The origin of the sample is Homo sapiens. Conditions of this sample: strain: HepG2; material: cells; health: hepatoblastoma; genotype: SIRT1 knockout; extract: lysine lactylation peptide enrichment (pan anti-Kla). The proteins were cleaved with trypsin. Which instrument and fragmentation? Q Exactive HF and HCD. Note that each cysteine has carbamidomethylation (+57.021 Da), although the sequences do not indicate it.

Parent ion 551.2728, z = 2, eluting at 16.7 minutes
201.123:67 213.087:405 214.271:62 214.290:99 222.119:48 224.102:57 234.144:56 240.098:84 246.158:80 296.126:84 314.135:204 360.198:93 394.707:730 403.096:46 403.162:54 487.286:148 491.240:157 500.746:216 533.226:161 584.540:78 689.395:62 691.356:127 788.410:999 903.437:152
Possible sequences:
#1 TPDPK(lac)MNAR, 0.75
Precursor neutral mass: 1100.531 Da
Identified fragments:
  246.158 y2
  360.198 y3
  491.240 y4
  691.356 y5
  788.410 y6
  394.707 y6²⁺
  903.437 y7
  500.746 y8²⁺
  314.135 b3
  296.126 b3-H2O
  213.087 int(PD)